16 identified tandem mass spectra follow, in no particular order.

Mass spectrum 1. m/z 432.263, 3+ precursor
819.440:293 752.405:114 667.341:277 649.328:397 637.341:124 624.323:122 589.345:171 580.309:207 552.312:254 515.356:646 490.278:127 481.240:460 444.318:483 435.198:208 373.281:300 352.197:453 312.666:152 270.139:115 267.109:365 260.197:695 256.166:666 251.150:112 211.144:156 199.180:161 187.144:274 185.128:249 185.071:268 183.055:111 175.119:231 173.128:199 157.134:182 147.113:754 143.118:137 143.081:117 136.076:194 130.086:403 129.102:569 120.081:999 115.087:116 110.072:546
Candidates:
#1 TIHEVSLAALLK | 0.99
Mods: none | Elemental formula: C59H103N15O17 | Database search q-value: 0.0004
Explained peaks: 147.113 y_1, 260.197 y_2, 373.281 y_3, 187.144 y_3++, 444.318 y_4, 515.356 y_5, 352.197 b_3, 481.240 b_4, 580.309 b_5, 667.341 b_6, 129.102 y_1-H2O, 130.086 y_1-NH3, 649.328 b_6-H2O, 552.312 a_5, 115.087 internal AA-CO, 143.081 internal AA, 157.134 internal LA-CO, 185.128 internal LA, 251.150 internal IH, 256.166 internal LAA, 267.109 internal HE, 110.072 imm H

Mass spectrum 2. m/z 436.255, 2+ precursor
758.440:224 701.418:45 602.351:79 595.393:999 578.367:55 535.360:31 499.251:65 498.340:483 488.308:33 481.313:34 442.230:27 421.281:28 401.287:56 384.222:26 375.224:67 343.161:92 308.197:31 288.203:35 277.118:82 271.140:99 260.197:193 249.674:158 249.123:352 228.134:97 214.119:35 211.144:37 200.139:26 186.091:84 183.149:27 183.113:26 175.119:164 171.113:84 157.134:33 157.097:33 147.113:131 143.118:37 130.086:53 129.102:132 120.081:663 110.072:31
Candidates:
#1 FEPPLIR | 0.95
Mods: none | Elemental formula: C42H66N10O10 | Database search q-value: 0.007
Explained peaks: 175.119 y_1, 288.203 y_2, 401.287 y_3, 498.340 y_4, 249.674 y_4++, 595.393 y_5, 277.118 b_2, 481.313 y_4-NH3, 578.367 y_5-NH3, 249.123 a_2, 183.149 internal PL-CO, 211.144 internal PL, 308.197 internal PPL, 421.281 internal PPLI, 120.081 imm F

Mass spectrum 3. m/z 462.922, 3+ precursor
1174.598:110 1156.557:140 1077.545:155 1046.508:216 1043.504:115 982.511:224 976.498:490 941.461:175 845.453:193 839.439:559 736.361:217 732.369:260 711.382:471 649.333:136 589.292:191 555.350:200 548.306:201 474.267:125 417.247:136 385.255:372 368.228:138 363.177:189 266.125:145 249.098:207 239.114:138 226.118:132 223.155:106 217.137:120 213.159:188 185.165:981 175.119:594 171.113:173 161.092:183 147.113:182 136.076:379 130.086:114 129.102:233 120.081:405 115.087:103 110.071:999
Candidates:
#1 LVPTHQYYPLR | 0.99
Mods: none | Elemental formula: C66H99N17O16 | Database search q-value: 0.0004
Explained peaks: 175.119 y_1, 385.255 y_3, 711.382 y_5, 976.498 y_7, 1077.545 y_8, 1174.598 y_9, 213.159 b_2, 839.439 b_7, 368.228 y_3-NH3, 185.165 a_2, 239.114 internal TH, 266.125 internal HQ, 110.071 imm H, 136.076 imm Y

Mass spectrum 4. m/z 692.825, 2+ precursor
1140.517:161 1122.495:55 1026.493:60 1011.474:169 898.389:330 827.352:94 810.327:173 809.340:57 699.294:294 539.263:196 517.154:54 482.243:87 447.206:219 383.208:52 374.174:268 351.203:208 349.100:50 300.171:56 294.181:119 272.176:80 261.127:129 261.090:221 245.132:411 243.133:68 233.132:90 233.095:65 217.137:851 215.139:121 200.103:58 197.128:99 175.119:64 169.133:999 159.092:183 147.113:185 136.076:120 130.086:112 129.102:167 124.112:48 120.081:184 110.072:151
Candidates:
#1 LMELAQC(+57.02)GMGFK | 0.99
Mods: carbamidomethylation on C7 | Elemental formula: C59H97N15O17S3 | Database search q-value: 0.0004
Explained peaks: 147.113 y_1, 294.181 y_2, 351.203 y_3, 482.243 y_4, 539.263 y_5, 699.294 y_6, 827.352 y_7, 898.389 y_8, 1011.474 y_9, 1140.517 y_10, 245.132 b_2, 374.174 b_3, 129.102 y_1-H2O, 130.086 y_1-NH3, 810.327 y_7-NH3, 217.137 a_2, 200.103 internal AQ, 215.139 internal EL-CO, 233.095 internal ME-CO, 243.133 internal EL, 261.090 internal ME, 349.100 internal C(+57.02)GM, 120.081 imm F

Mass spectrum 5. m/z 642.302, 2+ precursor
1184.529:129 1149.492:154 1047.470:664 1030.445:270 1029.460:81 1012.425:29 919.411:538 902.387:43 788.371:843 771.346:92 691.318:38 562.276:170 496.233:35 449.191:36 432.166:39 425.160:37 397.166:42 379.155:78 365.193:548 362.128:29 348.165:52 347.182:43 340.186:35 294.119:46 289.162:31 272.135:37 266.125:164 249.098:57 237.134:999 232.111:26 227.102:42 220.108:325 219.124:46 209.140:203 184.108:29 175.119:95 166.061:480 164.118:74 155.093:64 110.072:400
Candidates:
#1 VHQMPELC(+57.02)NR | 0.99
Mods: carbamidomethylation on C8 | Elemental formula: C52H86N18O16S2 | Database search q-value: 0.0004
Explained peaks: 175.119 y_1, 289.162 y_2, 449.191 y_3, 562.276 y_4, 691.318 y_5, 788.371 y_6, 919.411 y_7, 1047.470 y_8, 1184.529 y_9, 237.134 b_2, 365.193 b_3, 496.233 b_4, 272.135 y_2-NH3, 432.166 y_3-NH3, 771.346 y_6-NH3, 902.387 y_7-NH3, 1029.460 y_8-H2O, 1030.445 y_8-NH3, 219.124 b_2-H2O, 347.182 b_3-H2O, 348.165 b_3-NH3, 209.140 a_2, 227.102 internal PE, 266.125 internal HQ, 340.186 internal PEL, 397.166 internal HQM, 110.072 imm H

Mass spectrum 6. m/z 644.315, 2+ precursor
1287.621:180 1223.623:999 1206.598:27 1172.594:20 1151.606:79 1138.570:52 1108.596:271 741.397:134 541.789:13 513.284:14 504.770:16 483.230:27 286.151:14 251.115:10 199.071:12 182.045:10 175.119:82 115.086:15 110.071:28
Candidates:
#1 DM(+15.99)QRPQNVQR | 0.90
Mods: oxidation on M2 | Elemental formula: C50H86N20O18S | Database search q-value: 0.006
Explained peaks: 175.119 y_1, 741.397 y_6, 513.284 y_8++, 1172.594 y_9, 286.151 y_2-NH3, 504.770 y_8-NH3++, 1108.596 y_9-CH4SO, 199.071 b_2-CH4SO, 483.230 b_4-CH4SO, 1287.621 precursor

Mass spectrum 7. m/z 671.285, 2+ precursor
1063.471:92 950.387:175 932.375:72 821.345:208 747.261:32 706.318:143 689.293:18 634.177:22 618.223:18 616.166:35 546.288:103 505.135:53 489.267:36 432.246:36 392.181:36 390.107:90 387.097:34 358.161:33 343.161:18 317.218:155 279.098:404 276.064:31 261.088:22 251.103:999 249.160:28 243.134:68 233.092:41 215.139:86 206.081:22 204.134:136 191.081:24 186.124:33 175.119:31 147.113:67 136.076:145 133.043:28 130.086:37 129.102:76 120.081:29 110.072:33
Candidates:
#1 DYLEDC(+57.02)GGDLGK | 0.99
Mods: carbamidomethylation on C6 | Elemental formula: C55H84N14O23S | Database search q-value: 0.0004
Explained peaks: 147.113 y_1, 204.134 y_2, 317.218 y_3, 432.246 y_4, 489.267 y_5, 546.288 y_6, 706.318 y_7, 821.345 y_8, 950.387 y_9, 1063.471 y_10, 279.098 b_2, 392.181 b_3, 129.102 y_1-H2O, 130.086 y_1-NH3, 186.124 y_2-H2O, 689.293 y_7-NH3, 932.375 y_9-H2O, 261.088 b_2-H2O, 251.103 a_2, 215.139 internal LE-CO, 243.134 internal LE, 276.064 internal DC(+57.02), 343.161 internal GGDL, 358.161 internal LED, 390.107 internal DC(+57.02)GG, 133.043 imm C(cam), 136.076 imm Y

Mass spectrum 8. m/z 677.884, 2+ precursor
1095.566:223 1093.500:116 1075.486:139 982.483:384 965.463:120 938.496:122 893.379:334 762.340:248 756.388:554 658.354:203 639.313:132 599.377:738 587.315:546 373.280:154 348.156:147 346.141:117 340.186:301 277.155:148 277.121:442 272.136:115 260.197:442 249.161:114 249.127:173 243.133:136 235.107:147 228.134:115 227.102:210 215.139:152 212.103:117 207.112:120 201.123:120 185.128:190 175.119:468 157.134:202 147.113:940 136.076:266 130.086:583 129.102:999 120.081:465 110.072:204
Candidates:
#1 KGELNVDPELLK | 0.90
Mods: none | Elemental formula: C60H103N15O20 | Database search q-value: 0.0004
Explained peaks: 147.113 y_1, 260.197 y_2, 373.280 y_3, 599.377 y_5, 756.388 b_7, 982.483 b_9, 1095.566 b_10, 129.102 y_1-H2O, 130.086 y_1-NH3, 965.463 b_9-NH3, 340.186 internal PEL

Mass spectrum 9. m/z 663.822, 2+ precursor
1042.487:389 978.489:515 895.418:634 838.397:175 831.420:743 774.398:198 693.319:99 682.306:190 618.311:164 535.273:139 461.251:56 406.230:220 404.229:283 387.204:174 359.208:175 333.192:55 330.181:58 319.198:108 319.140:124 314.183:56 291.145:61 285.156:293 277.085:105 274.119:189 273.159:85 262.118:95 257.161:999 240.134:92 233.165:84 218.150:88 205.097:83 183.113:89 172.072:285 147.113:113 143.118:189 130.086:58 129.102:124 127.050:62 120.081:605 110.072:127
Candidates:
#1 GGGLFGGVM(+15.99)ESTAK | 0.99
Mods: oxidation on M9 | Elemental formula: C56H91N15O20S | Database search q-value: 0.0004
Explained peaks: 147.113 y_1, 218.150 y_2, 319.198 y_3, 406.230 y_4, 535.273 y_5, 682.306 y_6, 838.397 y_8, 895.418 y_9, 1042.487 y_10, 172.072 b_3, 285.156 b_4, 129.102 y_1-H2O, 130.086 y_1-NH3, 618.311 y_6-CH4SO, 774.398 y_8-CH4SO, 831.420 y_9-CH4SO, 978.489 y_10-CH4SO, 257.161 a_4, 262.118 internal FGG, 120.081 imm F

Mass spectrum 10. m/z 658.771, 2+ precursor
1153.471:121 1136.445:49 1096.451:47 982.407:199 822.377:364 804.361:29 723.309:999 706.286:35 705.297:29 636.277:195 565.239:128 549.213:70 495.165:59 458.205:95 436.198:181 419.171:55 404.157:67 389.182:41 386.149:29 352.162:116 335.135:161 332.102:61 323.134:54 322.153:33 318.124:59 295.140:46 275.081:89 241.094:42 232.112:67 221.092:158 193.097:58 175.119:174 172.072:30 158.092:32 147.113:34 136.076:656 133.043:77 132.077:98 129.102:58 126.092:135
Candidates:
#1 YGNC(+57.02)VSAETC(+57.02)R | 0.99
Mods: carbamidomethylation on C4 and carbamidomethylation on C10 | Elemental formula: C51H81N17O20S2 | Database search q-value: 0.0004
Explained peaks: 175.119 y_1, 436.198 y_3, 565.239 y_4, 636.277 y_5, 723.309 y_6, 822.377 y_7, 1096.451 y_9, 1153.471 y_10, 221.092 b_2, 335.135 b_3, 495.165 b_4, 158.092 y_1-NH3, 318.124 y_2-NH3, 419.171 y_3-NH3, 705.297 y_6-H2O, 706.286 y_6-NH3, 804.361 y_7-H2O, 1136.445 y_10-NH3, 193.097 a_2, 172.072 internal GN, 275.081 internal NC(+57.02), 332.102 internal GNC(+57.02), 133.043 imm C(cam), 136.076 imm Y

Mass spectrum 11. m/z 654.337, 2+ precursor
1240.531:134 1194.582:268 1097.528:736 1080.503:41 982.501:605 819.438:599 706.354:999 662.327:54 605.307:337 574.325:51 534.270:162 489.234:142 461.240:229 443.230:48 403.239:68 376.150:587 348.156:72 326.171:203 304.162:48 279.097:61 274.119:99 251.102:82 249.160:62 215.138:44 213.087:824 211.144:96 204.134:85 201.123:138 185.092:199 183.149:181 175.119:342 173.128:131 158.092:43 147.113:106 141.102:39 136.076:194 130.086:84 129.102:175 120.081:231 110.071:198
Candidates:
#1 LPDYLTAMVER | 0.99
Mods: none | Elemental formula: C58H94N14O18S | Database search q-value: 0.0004
Explained peaks: 175.119 y_1, 304.162 y_2, 534.270 y_4, 605.307 y_5, 706.354 y_6, 819.438 y_7, 982.501 y_8, 1097.528 y_9, 1194.582 y_10, 211.144 b_2, 326.171 b_3, 489.234 b_4, 158.092 y_1-NH3, 1080.503 y_9-NH3, 183.149 a_2, 461.240 a_4, 185.092 internal PD-CO, 213.087 internal PD, 215.138 internal LT, 251.102 internal DY-CO, 279.097 internal DY, 376.150 internal PDY, 136.076 imm Y

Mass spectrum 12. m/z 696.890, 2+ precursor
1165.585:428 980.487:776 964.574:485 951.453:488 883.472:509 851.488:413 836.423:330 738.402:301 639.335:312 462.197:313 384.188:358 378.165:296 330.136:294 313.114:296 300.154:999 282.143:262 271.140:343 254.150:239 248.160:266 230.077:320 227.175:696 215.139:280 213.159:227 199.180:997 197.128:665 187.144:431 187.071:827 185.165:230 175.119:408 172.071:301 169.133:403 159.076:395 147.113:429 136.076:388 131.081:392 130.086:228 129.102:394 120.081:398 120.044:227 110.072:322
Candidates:
#1 SANGVIIVYDITK | 0.99
Mods: none | Elemental formula: C63H105N15O20 | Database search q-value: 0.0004
Explained peaks: 147.113 y_1, 248.160 y_2, 639.335 y_5, 738.402 y_6, 851.488 y_7, 964.574 y_8, 159.076 b_2, 129.102 y_1-H2O, 130.086 y_1-NH3, 313.114 b_4-NH3, 131.081 a_2, 271.140 internal NGV, 378.165 internal VYD, 136.076 imm Y

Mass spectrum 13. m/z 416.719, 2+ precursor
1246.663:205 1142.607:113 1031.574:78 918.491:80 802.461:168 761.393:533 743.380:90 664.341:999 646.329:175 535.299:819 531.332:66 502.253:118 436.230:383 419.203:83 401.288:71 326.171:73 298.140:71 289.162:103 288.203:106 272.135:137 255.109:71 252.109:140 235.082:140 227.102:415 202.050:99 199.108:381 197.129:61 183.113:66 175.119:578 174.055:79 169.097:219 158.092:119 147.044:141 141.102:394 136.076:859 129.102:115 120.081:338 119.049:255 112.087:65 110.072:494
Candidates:
#1 APEVFNR | 0.99
Mods: none | Elemental formula: C37H57N11O11 | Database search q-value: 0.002
Explained peaks: 175.119 y_1, 289.162 y_2, 436.230 y_3, 535.299 y_4, 664.341 y_5, 761.393 y_6, 169.097 b_2, 298.140 b_3, 158.092 y_1-NH3, 272.135 y_2-NH3, 419.203 y_3-NH3, 646.329 y_5-H2O, 743.380 y_6-H2O, 141.102 a_2, 199.108 internal PE-CO, 227.102 internal PE, 326.171 internal PEV, 112.087 imm R-NH3, 120.081 imm F

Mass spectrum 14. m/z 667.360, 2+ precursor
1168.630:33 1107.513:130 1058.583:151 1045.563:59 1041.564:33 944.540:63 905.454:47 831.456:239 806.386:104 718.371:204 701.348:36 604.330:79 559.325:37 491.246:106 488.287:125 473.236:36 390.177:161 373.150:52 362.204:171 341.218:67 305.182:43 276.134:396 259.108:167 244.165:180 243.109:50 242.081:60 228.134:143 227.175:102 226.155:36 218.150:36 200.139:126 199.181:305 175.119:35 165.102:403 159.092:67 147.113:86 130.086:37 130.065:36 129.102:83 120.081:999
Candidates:
#1 FQNIINLEGSAK | 0.99
Mods: none | Elemental formula: C59H96N16O19 | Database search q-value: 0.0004
Explained peaks: 147.113 y_1, 218.150 y_2, 305.182 y_3, 362.204 y_4, 491.246 y_5, 604.330 y_6, 718.371 y_7, 831.456 y_8, 944.540 y_9, 1058.583 y_10, 276.134 b_2, 390.177 b_3, 129.102 y_1-H2O, 130.086 y_1-NH3, 200.139 y_2-H2O, 473.236 y_5-H2O, 701.348 y_7-NH3, 1041.564 y_10-NH3, 1168.630 y_11-H2O, 259.108 b_2-NH3, 373.150 b_3-NH3, 199.181 internal II-CO, 227.175 internal II, 228.134 internal NI, 243.109 internal QN, 341.218 internal NII, 120.081 imm F

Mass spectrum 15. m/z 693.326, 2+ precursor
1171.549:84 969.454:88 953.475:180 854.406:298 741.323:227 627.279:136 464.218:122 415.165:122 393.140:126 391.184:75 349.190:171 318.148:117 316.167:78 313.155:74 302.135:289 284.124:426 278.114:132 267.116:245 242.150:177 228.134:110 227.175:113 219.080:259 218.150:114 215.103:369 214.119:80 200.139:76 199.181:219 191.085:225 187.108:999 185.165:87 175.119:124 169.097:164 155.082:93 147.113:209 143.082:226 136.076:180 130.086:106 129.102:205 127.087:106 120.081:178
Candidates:
#1 DVSMVINYDMAK | 0.99
Mods: none | Elemental formula: C59H96N14O20S2 | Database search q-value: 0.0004
Explained peaks: 147.113 y_1, 218.150 y_2, 349.190 y_3, 464.218 y_4, 627.279 y_5, 741.323 y_6, 854.406 y_7, 953.475 y_8, 1171.549 y_10, 215.103 b_2, 302.135 b_3, 129.102 y_1-H2O, 130.086 y_1-NH3, 200.139 y_2-H2O, 284.124 b_3-H2O, 415.165 b_4-H2O, 187.108 a_2, 191.085 internal SM-CO, 219.080 internal SM, 228.134 internal IN, 278.114 internal NY, 318.148 internal VSM, 393.140 internal NYD, 136.076 imm Y

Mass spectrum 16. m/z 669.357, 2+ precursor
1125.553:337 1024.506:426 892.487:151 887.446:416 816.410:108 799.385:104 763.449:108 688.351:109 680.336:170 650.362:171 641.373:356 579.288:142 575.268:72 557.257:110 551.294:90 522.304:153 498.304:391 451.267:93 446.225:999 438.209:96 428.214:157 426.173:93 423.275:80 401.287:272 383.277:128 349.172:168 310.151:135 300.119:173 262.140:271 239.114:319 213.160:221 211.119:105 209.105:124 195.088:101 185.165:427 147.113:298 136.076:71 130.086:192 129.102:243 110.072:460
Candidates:
#1 LVTHAQLEPSDK | 0.99
Mods: none | Elemental formula: C58H96N16O20 | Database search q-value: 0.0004
Explained peaks: 147.113 y_1, 262.140 y_2, 349.172 y_3, 446.225 y_4, 575.268 y_5, 688.351 y_6, 816.410 y_7, 887.446 y_8, 1024.506 y_9, 1125.553 y_10, 213.160 b_2, 451.267 b_4, 522.304 b_5, 650.362 b_6, 763.449 b_7, 892.487 b_8, 129.102 y_1-H2O, 130.086 y_1-NH3, 428.214 y_4-H2O, 557.257 y_5-H2O, 799.385 y_7-NH3, 185.165 a_2, 423.275 a_4, 209.105 internal HA, 211.119 internal TH-CO, 239.114 internal TH, 300.119 internal PSD, 310.151 internal THA, 438.209 internal THAQ, 110.072 imm H

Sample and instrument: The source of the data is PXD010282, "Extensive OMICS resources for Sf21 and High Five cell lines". The study's record names Spodoptera frugiperda and Trichoplusia ni. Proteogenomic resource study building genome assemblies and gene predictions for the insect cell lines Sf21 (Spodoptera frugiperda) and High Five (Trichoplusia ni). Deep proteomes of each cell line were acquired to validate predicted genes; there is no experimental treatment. Enzyme: trypsin. Fragment m/z values are singly charged equivalents where a charge could be assigned, and as recorded otherwise.